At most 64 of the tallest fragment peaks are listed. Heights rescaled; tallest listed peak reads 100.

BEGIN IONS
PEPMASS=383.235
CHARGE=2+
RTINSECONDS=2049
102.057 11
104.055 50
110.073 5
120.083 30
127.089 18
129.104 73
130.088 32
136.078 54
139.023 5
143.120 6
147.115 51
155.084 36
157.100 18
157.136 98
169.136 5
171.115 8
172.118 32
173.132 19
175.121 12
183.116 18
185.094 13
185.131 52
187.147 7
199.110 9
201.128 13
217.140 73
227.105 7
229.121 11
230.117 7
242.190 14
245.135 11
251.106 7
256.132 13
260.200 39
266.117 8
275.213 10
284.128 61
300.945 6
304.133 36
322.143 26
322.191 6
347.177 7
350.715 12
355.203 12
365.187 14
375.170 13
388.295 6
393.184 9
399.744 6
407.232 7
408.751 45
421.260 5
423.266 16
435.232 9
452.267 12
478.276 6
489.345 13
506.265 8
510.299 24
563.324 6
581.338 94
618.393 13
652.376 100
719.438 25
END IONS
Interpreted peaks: 147.115 = y1, 260.200 = y2, 423.266 = y3, 510.299 = y4, 581.338 = y5, 652.376 = y6, 185.131 = b2, 506.265 = b5, 129.104 = y1-H2O, 130.088 = y1-NH3, 242.190 = y2-H2O, 563.324 = y5-H2O, 157.136 = a2, 478.276 = a5, 230.117 = int. AAS, 304.133 = int. ASY-H2O, 322.143 = int. ASY, 393.184 = int. AASY, 435.232 = int. ASYL, 136.078 = Imm-Y
Interpretation: LAASYLK
Match confidence: near certain, 99%
Other possibilities: none found
Modifications: none
Chemical formula: C36H60N8O10
Matched intensity: 51%
Bonds covered: 6 of 6
Precursor neutral mass: 764.455 Da
Apparently also in the isolation window: MLSPTETLKK (3+, m/z 383.22): 245.135 = b2, 275.213 = y2, 388.295 = y3, 489.345 = y4, 618.393 = y5, 719.438 = y6

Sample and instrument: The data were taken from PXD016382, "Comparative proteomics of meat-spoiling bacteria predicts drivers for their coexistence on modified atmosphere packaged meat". Experimental condition: material: bacterial cells; medium: meat simulation medium; time: exponential growth phase. Proteins were subjected to digestion with trypsin. Peptides were fragmented with HCD and the spectra were recorded on Q Exactive HF-X.